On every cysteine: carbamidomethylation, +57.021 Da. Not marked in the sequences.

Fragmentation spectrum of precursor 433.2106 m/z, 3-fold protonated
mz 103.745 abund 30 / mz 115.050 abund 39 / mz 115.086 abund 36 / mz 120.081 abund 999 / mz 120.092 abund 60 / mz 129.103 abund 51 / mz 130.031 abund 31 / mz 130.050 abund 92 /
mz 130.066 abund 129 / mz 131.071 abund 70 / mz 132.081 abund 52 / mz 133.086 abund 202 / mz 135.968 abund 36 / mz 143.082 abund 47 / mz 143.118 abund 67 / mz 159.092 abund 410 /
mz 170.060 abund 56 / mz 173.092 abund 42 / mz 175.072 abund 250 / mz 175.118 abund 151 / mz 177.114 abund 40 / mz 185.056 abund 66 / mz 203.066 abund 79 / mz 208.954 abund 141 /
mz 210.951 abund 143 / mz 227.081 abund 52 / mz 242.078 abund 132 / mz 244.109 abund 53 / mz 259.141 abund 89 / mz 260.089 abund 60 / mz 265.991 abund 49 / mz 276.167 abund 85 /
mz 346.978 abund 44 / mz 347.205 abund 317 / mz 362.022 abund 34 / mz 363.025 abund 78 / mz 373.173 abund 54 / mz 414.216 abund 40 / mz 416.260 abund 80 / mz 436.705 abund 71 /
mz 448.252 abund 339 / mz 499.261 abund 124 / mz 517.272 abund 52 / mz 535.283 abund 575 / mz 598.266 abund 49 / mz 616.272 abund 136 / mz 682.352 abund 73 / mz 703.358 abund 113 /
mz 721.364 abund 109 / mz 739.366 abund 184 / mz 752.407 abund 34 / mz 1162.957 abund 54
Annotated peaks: 175.118 is y1 +R; 276.167 is y2 +T; 347.205 is y3 +A; 448.252 is y4 +T; 535.283 is y5 +S; 682.352 is y6 +F; 739.366 is y7 +G; 203.066 is b2 +DS; 260.089 is b3 +G; 373.173 is b4 +L; 616.272 is b6 +WG; 259.141 is y2-17; 517.272 is y5-18; 721.364 is y7-18; 185.056 is b2-18; 242.078 is b3-18; 598.266 is b6-18; 175.072 is a2; 173.092 is int. TA; 244.109 is int. WG; 414.216 is int. GLWG; 120.081 is immonium F; 159.092 is immonium W
Rank 1: DSGLWGFSTATR
Confidence in the match: 99%
Alternatives: nothing close
PTMs: none | Chemical formula: C57H84N16O19 | Calculated monoisotopic mass: 1296.6099 Da | Bonds covered: 10 of 11 | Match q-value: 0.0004 | From protein: Cytochrome b-c1 complex subunit 1, mitochondrial (COR1, P07256) | Position in protein: 324-335 | Observed mass: 1296.610 Da

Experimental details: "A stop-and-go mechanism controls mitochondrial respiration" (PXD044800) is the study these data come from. Biological source: Saccharomyces cerevisiae. Mitochondria solubilised in digitonin for blue-native PAGE slices, or in Laemmli buffer for SDS-PAGE sections; in-gel tryptic digestion; nano-LC C18 reversed phase; Orbitrap Exploris 480, positive mode, data-dependent HCD MS/MS, label-free. The proteins were cleaved with trypsin. Instrument of acquisition: Orbitrap Exploris 480.